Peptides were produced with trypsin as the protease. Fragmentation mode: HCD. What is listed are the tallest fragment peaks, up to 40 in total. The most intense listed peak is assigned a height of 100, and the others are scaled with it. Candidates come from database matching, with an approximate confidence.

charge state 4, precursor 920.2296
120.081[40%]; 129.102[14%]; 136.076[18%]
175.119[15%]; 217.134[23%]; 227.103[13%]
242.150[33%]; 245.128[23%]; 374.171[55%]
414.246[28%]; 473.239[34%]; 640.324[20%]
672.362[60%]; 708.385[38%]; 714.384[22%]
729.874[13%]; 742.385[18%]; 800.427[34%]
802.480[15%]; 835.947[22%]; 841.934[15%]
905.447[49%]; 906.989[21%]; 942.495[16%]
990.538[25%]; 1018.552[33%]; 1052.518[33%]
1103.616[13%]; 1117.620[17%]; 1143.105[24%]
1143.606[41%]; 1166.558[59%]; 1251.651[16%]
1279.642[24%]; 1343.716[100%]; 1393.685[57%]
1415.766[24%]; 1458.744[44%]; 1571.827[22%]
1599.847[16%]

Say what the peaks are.
175.119 = y1 +R; 802.480 = y6; 1018.552 = y8 +TD; 1117.620 = y9 +V; 1343.716 = y11 +PE; 672.362 = y11^2+; 1458.744 = y12 +D; 729.874 = y12^2+; 1571.827 = y13 +I; 906.989 = y15^2+ +LQ; 1143.105 = y19^2+; 800.427 = y20^3+ +N; 414.246 = b3 +(+43.01)-LTR; 742.385 = b7; 905.447 = b8 +Y; 1052.518 = b9 +F; 1166.558 = b10 +N; 1279.642 = b11 +L; 640.324 = b11^2+; 1393.685 = b12 +N; 841.934 = y14-NH3^2+; 129.102 = a1; 1251.651 = a11; 217.134 = internal PF-CO; 227.103 = internal PE; 242.150 = internal LQ; 245.128 = internal PF; 374.171 = internal PFE; 473.239 = internal PFEV; 714.384 = internal PFEVLQ; 120.081 = immonium F; 136.076 = immonium Y; 1143.606 = y19^2+ isotope

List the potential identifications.
(+43.01)-LTRPGSSYFNLNPFEVLQIDPEVTDEEIKKR
Conf.: 99%